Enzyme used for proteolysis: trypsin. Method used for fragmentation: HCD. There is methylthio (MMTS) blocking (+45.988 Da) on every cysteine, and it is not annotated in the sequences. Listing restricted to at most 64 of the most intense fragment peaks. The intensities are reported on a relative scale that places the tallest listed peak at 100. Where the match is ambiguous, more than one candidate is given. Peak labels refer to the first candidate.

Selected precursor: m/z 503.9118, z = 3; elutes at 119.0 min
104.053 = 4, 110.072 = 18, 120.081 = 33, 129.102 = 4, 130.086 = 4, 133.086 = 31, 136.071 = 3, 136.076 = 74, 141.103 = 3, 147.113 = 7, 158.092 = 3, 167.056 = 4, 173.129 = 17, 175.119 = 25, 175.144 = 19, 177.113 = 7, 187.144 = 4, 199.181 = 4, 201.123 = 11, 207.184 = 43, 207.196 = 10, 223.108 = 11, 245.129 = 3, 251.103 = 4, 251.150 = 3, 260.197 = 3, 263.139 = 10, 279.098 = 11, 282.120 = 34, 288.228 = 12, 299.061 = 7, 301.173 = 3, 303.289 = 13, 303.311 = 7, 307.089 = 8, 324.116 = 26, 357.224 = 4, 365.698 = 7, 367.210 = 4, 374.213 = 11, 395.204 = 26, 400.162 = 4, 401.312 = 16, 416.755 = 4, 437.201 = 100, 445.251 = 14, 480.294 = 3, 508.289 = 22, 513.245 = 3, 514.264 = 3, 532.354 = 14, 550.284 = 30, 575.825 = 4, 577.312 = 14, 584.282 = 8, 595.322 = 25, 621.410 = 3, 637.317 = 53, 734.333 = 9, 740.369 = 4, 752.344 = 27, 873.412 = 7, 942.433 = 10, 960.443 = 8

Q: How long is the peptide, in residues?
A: Length: 13 residues.

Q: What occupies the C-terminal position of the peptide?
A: The residue is arginine (R).

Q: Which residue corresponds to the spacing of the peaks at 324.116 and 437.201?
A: That is a gap of 113.085, so it matches leucine or isoleucine (L/I) (residue mass 113.084).

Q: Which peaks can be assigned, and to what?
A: 175.119: y1+ | 324.116: y2+ | 437.201: y3+ | 550.284: y4+ | 637.317: y5+ | 752.344: y6+ | 282.120: b3+ | 395.204: b4+ | 508.289: b5+ | 595.322: b6+ | 873.412: b8+ | 960.443: b9+ | 158.092: y1-NH3+ | 307.089: y2-NH3+ | 734.333: y6-H2O+ | 577.312: b6-H2O+ | 740.369: b7-H2O+ | 942.433: b9-H2O+ | 367.210: a4+ | 480.294: a5+ | 173.129: internal LS-CO | 201.123: internal LS | 223.108: internal SY-CO | 251.103: internal SY | 251.150: internal HI | 279.098: internal YD | 110.072: imm. H | 136.076: imm. Y

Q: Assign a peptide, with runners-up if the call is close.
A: SGHILSYDSLICR [0.99]

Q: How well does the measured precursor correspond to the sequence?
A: The calculated m/z comes out at 503.9111, for an error of +1.3 ppm.